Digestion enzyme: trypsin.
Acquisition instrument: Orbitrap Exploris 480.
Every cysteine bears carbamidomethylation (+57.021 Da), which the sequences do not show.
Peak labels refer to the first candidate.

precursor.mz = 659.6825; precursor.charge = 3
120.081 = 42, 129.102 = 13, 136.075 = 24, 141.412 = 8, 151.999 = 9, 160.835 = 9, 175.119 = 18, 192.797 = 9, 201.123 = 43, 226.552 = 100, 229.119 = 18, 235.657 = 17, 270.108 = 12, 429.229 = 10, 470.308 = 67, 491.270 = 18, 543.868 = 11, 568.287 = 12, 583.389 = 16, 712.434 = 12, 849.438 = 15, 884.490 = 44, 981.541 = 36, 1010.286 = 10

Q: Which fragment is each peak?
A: 175.119 y1, 470.308 y4, 235.657 y4++, 583.389 y5, 712.434 y6, 884.490 y8, 981.541 y9, 491.270 y9++, 229.119 b2, 429.229 b4, 849.438 b7, 201.123 a2, 270.108 int. PGD, 120.081 immonium F, 136.075 immonium Y

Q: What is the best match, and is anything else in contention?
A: DLLSKYEFPGDELPVVR
Probability: 99%
Could also be: none

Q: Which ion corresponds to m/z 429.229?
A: The peak at m/z 429.229 belongs to b4, i.e. the first 4 residues (DLLS), charge 1+.

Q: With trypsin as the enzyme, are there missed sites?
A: Number missed: 1, directly after K5.

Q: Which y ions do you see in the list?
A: y1, y4, y5, y6, y8 and y9.